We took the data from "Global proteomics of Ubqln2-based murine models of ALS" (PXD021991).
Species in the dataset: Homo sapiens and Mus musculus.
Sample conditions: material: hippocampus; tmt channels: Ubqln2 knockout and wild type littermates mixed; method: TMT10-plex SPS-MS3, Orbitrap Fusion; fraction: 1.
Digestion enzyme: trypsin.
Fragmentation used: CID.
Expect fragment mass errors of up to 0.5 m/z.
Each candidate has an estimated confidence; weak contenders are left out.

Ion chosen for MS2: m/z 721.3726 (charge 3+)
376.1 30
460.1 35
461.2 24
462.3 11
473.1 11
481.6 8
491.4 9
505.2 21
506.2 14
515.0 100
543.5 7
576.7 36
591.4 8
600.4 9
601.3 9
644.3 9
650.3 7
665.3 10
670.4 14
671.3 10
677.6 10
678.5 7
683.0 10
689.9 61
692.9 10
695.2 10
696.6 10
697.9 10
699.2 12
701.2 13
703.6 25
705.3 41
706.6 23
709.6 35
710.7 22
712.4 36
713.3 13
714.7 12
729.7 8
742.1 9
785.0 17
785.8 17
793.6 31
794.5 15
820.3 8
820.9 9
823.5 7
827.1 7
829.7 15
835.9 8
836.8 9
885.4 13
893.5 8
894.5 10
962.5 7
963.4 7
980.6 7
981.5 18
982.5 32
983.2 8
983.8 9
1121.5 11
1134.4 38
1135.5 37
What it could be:
- [TMT6plex]-LFSQQEN[Deamidated]GPPEEAEK[TMT6plex] | 70%
- something else | 30%
Precursor neutral mass: 2161.096 Da
Peak assignments:
376.1  y1+ +K[TMT6plex]
505.2  y2+ +E
515.0  y7++
543.5  y8++ +G
836.8  y13++
962.5  b6+
1134.4  b8+ +N[Deamidated]G
705.3  y4+ or b4+
729.7  y11++ or b11++
793.6  y12++ or b12++